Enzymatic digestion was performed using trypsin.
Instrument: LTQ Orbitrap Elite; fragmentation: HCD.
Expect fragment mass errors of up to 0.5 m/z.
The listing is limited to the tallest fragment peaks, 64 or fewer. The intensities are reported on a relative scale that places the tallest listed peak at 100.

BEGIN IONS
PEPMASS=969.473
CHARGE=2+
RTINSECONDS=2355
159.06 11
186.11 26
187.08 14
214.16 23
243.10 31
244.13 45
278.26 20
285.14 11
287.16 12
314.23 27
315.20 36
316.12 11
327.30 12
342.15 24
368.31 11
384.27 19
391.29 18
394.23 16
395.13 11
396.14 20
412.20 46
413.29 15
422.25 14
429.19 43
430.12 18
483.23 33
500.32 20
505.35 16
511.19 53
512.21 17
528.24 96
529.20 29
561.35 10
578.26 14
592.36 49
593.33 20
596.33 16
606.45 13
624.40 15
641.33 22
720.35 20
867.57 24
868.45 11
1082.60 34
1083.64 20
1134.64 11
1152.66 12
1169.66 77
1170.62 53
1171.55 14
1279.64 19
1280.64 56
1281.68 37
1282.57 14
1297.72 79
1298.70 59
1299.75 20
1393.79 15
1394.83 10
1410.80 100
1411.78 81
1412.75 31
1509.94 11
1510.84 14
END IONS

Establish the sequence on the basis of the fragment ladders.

Converting the precursor at m/z 969.473 (2+) to neutral mass gives 1936.931 Da.

y ladder, starting at 19.018 for water plus a proton, read from the C-terminus:
y2 278.26: +259.24 = a gap (could be C + R, or K/Q + M, in either order)
y3 391.29: +113.03 = L/I
y4 505.35: +114.06 = N
y5 592.36: +87.01 = S
y6 720.35: +127.99 = K/Q
y7 867.57: +147.22 = F
y9 1082.60: +215.03 = a gap (could be K/Q + S, or N + T, in either order)
y10 1169.66: +87.06 = S
y11 1297.72: +128.06 = K/Q
y12 1410.80: +113.08 = L/I
y13 1509.94: +99.14 = V
From the end of the y ladder to the whole peptide (MH+): 428.00 = a gap that this step does not resolve

b series (read from the N-terminus; start 1.007, a proton):
b? 244.13: +243.12 = a gap (could be D + K/Q, or E + N, or G + W, or R + S, in either order)
b? 315.20: +71.07 = A
b? 429.19: +113.99 = N
b? 528.24: +99.05 = V
b? 641.33: +113.09 = L/I

Together the steps give <gap 243.12>ANVL(K/Q)S<gap 215.03>F(K/Q)SNL<gap 259.24>, with each open stretch written as its mass. Leu and Ile weigh the same, so both are written L.

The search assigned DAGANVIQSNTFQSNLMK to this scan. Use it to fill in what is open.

DAG accounts for the 243.12 gap (calc. 243.086).
NT accounts for the 215.03 gap (calc. 215.091).
MK accounts for the 259.24 gap (calc. 259.135).
The whole peptide comes to 1936.931 Da, against 1936.931 measured.

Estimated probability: 99%
Explained peaks:
y12+ 1410.80
b6+ 528.24
y12+ M+1 1411.78
y11+ 1297.72
y10+ 1169.66
y11+ M+1 1298.70
y11-NH3+ 1280.64
b6-NH3+ 511.19
y10+ M+1 1170.62
y5+ 592.36
b5-NH3+ 412.20
b3+ 244.13
b5+ 429.19
y11-NH3+ M+1 1281.68
b4+ 315.20
y9+ 1082.60
b6+ M+1 529.20
y7+ 867.57
b7+ 641.33
y2+ 278.26
y6+ 720.35
a6+ 500.32
y9+ M+1 1083.64
y5+ M+1 593.33
y11-H2O+ 1279.64
y3+ 391.29
b6-NH3+ M+1 512.21
y4+ 505.35
b5-NH3+ M+1 413.29
y12-NH3+ 1393.79
b7-NH3+ 624.40
a4+ 287.16
y10-NH3+ 1152.66
y7+ M+1 868.45
y13+ 1509.94
a2+ 159.06
y12-NH3+ M+1 1394.83